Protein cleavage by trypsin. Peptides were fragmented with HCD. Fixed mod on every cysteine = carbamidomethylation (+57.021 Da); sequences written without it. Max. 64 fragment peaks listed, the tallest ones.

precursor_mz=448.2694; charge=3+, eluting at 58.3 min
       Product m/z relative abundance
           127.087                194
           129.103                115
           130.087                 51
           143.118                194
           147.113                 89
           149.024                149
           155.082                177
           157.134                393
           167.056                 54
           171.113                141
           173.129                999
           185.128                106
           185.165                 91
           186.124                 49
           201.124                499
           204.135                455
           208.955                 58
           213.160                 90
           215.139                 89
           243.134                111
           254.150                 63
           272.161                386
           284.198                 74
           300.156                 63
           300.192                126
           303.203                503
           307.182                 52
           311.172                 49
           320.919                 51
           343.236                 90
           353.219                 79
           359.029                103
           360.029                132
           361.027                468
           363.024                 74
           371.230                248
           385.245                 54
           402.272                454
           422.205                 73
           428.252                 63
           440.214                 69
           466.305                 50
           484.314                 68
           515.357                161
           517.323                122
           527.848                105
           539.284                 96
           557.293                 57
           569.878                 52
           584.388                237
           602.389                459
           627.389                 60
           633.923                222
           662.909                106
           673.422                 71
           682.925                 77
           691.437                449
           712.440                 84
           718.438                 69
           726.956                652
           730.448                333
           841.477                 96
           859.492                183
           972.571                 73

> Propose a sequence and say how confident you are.
SLAVLEGASLVVGK
Reliability: very high, 99%

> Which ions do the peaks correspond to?
y1-H2O 129.103, y1-NH3 130.087, int AV-CO 143.118, y1 147.113, int LA-CO 157.134, int AV 171.113, a2 173.129, int LA 185.128, int VL-CO 185.165, y2-H2O 186.124, b2 201.124, y2 204.135, int VL 213.160, int LE-CO 215.139, int LE 243.134, b3-H2O 254.150, b3 272.161, int LAV 284.198, int LEG 300.156, int SLV 300.192, y3 303.203, a4 343.236, b4-H2O 353.219, b4 371.230, y4-NH3 385.245, y4 402.272, b5-H2O 466.305, b5 484.314, y5 515.357, y6 602.389, y7 673.422, y8-H2O 712.440, y8 730.448, y9-H2O 841.477, y9 859.492, y10 972.571

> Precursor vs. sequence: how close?
The error is -0.3 ppm relative to the theoretical m/z of 448.2695.